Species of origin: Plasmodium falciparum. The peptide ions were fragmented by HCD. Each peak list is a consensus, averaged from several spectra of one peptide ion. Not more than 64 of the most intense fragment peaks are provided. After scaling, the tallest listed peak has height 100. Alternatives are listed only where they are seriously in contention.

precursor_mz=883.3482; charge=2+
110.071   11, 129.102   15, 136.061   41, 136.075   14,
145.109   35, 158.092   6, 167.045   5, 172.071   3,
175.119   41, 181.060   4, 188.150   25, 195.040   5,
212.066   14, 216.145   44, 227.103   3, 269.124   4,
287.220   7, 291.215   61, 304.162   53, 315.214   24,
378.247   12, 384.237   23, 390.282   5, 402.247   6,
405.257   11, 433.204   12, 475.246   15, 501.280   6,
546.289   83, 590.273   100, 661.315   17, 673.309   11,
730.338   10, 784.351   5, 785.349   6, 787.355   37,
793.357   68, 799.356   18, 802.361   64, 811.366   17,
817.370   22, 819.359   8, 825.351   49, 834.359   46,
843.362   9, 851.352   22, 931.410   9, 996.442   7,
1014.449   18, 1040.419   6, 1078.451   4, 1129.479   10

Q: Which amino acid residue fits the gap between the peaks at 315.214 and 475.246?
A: The gap equals 160.032 and corresponds to cysteine (C) with carbamidomethylation, which has a residue mass of 160.031.

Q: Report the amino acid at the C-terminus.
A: Arginine, written R.

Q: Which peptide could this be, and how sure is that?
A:
  [iTRAQ4plex]-AVC[Carbamidomethyl]DM[Oxidation]NSS[Phospho]DIEER: 90%
  [iTRAQ4plex]-AVC[Carbamidomethyl]DM[Oxidation]NS[Phospho]SDIEER: 10%
Same sequence; the site is what is uncertain.

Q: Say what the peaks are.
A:
whole tag 145.109
y1-17 158.092
y1 175.119
a1 188.150
b1 216.145
a2 287.220
y2 304.162
b2 315.214
y3 433.204
b3 475.246
y4 546.289
b4 590.273
y5 661.315
b5-64 673.309
y6-98 730.338
b6-64 787.355
y7-98 817.370
precursor-98^2+ 834.359
b6 851.352
y8-98 931.410
y9-98 1078.451

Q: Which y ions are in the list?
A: y1, y2, y3, y4 and y5.

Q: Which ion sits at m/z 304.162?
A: m/z 304.162 corresponds to y2, i.e. the last 2 residues (ER), charge 1+.